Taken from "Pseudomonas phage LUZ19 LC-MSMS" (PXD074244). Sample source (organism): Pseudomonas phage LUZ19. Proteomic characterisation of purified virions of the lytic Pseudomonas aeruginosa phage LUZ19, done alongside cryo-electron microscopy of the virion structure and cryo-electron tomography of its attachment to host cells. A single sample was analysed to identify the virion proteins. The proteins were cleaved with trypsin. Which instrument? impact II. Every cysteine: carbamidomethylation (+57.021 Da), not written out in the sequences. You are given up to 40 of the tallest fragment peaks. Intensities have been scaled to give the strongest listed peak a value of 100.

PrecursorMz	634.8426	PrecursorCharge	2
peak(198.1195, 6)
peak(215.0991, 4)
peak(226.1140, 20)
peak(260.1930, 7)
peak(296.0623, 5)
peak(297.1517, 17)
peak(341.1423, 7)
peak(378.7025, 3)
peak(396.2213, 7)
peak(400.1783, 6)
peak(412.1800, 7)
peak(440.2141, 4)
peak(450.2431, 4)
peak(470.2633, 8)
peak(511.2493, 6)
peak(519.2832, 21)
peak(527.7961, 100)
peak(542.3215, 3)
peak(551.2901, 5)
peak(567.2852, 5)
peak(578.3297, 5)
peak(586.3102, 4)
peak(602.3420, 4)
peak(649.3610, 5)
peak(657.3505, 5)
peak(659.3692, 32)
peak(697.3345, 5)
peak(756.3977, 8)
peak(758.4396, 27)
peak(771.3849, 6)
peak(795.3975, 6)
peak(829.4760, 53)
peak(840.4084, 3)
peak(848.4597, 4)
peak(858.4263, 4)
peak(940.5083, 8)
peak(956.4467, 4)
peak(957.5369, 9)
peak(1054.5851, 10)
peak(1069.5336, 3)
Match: VDPQAVGNEVLK (confident)
Modified residues: none; Monoisotopic mass: 1267.6772 Da; Precursor error: -5.2 ppm; Bonds covered: 7 of 11; From protein: Internal virion protein (gp36, A9J7C3); Residues: 691-702; Precursor neutral mass: 1267.671 Da; Residues the ladder does not order: V1-D2, N8-V10, L11-K12
Peak annotations:
y2 260.1930
y5 602.3420
y6 659.3692
y7 758.4396
y8 829.4760
y9 957.5369
y10 1054.5851
y10²⁺ 527.7961
b2 215.0991
b4 440.2141
b5 511.2493
y9-NH3 940.5083
y9-H2O²⁺ 470.2633
y10-NH3²⁺ 519.2832
int(DPQ) 341.1423
int(PQAV) 396.2213
int(VGNE) 400.1783
int(DPQA) 412.1800
int(PQAVGN) 567.2852